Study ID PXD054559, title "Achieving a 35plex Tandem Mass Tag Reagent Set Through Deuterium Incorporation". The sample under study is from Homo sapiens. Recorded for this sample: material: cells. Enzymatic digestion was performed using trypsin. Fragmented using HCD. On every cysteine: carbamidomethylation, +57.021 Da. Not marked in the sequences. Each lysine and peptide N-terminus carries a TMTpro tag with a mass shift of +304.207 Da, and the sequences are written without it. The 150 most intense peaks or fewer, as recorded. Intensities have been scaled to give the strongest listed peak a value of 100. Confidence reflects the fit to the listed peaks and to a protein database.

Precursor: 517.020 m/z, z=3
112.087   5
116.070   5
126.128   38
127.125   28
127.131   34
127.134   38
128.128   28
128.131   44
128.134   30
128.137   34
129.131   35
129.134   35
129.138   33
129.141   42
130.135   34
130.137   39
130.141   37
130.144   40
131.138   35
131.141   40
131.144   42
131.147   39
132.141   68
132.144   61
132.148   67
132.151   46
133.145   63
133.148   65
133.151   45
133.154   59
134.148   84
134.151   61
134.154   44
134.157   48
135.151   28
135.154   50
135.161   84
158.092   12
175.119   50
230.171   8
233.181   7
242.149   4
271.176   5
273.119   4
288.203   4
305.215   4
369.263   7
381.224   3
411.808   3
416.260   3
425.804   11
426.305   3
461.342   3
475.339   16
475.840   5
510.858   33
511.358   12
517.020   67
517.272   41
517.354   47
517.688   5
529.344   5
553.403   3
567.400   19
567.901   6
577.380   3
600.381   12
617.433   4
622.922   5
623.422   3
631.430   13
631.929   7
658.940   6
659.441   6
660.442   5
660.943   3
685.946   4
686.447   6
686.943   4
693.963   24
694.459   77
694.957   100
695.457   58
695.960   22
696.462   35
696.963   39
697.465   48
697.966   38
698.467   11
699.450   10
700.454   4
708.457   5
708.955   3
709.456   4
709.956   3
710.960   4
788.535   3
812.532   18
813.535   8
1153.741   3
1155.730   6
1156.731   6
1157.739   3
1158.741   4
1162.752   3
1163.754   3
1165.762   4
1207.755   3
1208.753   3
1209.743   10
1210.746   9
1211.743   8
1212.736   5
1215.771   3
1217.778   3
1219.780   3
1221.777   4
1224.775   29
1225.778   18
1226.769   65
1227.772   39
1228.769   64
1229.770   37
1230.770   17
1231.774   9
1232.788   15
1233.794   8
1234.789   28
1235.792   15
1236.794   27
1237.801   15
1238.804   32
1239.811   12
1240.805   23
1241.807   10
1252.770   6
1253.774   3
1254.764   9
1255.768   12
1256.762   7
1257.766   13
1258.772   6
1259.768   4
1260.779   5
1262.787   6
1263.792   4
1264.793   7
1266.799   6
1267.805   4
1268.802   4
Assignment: KLVALQLR
Match confidence: very high
Modified residues: only the fixed ones; Elemental formula: C59[13C]14H131N15[15N]4O16; Monoisotopic mass: 1548.0372 Da; Bonds covered: 7 of 7; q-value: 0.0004; Protein: Proteasome assembly chaperone 2 (PSMG2, Q969U7); Species: Homo sapiens; Stretches of unproven order: none
Fragment annotation: 175.119 is y1, 288.203 is y2, 416.260 is y3, 529.344 is y4, 600.381 is y5, 699.450 is y6, 812.532 is y7, 369.263 is b1 2+, 425.804 is b2 2+, 475.339 is b3 2+, 510.858 is b4 2+, 567.400 is b5 2+, 631.430 is b6 2+, 158.092 is y1-NH3, 271.176 is y2-NH3, 622.922 is b6-NH3 2+, 517.020 is precursor 3+, 112.087 is imm(R-NH3), 305.215 is tag ion, 126.128 is tag reporter, 127.125 is tag reporter, 127.131 is tag reporter, 127.134 is tag reporter, 128.128 is tag reporter, 128.131 is tag reporter, 128.134 is tag reporter, 128.137 is tag reporter, 129.131 is tag reporter, 129.134 is tag reporter, 129.138 is tag reporter, 129.141 is tag reporter, 130.135 is tag reporter, 130.137 is tag reporter, 130.141 is tag reporter, 130.144 is tag reporter, 131.138 is tag reporter, 131.141 is tag reporter, 131.144 is tag reporter, 131.147 is tag reporter, 132.141 is tag reporter, 132.144 is tag reporter, 132.148 is tag reporter, 132.151 is tag reporter, 133.145 is tag reporter, 133.148 is tag reporter, 133.151 is tag reporter, 133.154 is tag reporter, 134.148 is tag reporter, 134.151 is tag reporter, 134.154 is tag reporter, 134.157 is tag reporter, 135.151 is tag reporter, 135.154 is tag reporter, 135.161 is tag reporter, 426.305 is b2 2+ isotope, 475.840 is b3 2+ isotope, 511.358 is b4 2+ isotope, 517.354 is precursor 3+ isotope, 517.688 is precursor 3+ 2nd isotope, 567.901 is b5 2+ isotope, 623.422 is b6-NH3 2+ isotope, 631.929 is b6 2+ isotope, 700.454 is y6 isotope, 813.535 is y7 isotope